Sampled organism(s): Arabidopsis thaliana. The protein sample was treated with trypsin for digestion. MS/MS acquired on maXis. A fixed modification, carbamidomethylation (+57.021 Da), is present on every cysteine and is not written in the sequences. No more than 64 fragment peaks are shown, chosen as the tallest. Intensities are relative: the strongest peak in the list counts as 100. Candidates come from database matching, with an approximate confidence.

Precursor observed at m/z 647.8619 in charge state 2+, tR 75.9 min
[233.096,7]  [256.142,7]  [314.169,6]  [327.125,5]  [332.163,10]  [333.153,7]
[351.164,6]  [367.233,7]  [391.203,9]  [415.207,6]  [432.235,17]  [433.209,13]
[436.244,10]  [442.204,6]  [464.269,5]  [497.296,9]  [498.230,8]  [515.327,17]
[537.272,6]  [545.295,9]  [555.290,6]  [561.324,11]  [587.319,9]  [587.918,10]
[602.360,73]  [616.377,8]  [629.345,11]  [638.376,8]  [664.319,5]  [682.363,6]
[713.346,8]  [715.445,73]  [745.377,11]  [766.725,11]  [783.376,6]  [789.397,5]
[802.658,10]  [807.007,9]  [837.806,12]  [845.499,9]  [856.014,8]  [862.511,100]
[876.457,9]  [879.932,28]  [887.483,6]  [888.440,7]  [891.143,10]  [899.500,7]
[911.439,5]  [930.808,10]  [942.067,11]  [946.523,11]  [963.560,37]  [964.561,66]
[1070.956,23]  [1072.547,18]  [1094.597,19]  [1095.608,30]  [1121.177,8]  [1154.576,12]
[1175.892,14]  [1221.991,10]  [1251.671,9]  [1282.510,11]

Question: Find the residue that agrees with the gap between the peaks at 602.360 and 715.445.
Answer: The difference is 113.085, which corresponds to leucine or isoleucine (L/I), residue mass 113.084.

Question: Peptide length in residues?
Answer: Residues: 11.

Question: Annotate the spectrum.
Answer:
y4	515.327
y5	602.360
y6	715.445
y7	862.511
y8	963.560
y9	1094.597
b3	332.163
b4	433.209

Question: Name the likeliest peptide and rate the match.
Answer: SLMTFLSNILR (prob. 99%)

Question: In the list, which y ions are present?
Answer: y4, y5, y6, y7, y8 and y9.

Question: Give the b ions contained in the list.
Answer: b3 and b4.

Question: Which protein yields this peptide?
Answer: Coatomer subunit gamma (At4g34450, Q0WW26), residues 401 to 411.